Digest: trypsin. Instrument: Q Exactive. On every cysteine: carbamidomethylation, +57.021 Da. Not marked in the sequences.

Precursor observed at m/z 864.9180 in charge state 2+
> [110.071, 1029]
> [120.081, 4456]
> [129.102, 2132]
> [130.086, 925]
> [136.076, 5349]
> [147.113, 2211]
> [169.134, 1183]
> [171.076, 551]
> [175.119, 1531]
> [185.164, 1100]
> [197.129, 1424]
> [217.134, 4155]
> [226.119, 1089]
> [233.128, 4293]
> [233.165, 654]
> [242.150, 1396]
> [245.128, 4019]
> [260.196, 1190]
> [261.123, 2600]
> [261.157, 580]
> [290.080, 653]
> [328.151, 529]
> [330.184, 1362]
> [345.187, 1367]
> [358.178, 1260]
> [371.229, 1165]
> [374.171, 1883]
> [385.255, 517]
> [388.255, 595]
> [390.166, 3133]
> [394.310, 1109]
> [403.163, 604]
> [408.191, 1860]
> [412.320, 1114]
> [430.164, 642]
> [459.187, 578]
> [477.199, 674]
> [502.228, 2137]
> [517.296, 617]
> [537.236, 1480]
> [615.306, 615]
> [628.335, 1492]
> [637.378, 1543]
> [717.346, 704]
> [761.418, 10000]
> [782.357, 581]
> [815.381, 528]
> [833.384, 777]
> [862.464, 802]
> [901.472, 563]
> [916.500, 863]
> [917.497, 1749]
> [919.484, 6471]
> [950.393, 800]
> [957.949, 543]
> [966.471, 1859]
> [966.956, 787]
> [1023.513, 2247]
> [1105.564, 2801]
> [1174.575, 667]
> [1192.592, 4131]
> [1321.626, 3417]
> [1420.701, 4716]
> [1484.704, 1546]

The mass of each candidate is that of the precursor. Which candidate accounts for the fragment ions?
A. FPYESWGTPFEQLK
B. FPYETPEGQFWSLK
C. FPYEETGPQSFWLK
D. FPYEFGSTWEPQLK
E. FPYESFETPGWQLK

A.

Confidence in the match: high
Fragment ions: 120.081 -> Imm-F, 129.102 -> y1-H2O, 130.086 -> y1-NH3, 136.076 -> Imm-Y, 147.113 -> y1, 217.134 -> a2, 233.128 -> internal-PY-CO, 242.150 -> internal-QL, 245.128 -> b2, 260.196 -> y2, 261.123 -> internal-PY, 371.229 -> y3-NH3, 374.171 -> internal-PFE, 388.255 -> y3, 390.166 -> internal-PYE, 403.163 -> internal-ESW, 408.191 -> b3, 477.199 -> internal-PYES, 502.228 -> internal-PFEQ, 517.296 -> y4, 537.236 -> b4, 761.418 -> y6, 862.464 -> y7, 901.472 -> y8-H2O, 919.484 -> y8, 950.393 -> b8-H2O, 1105.564 -> y9, 1174.575 -> y10-H2O, 1192.592 -> y10, 1321.626 -> y11, 1484.704 -> y12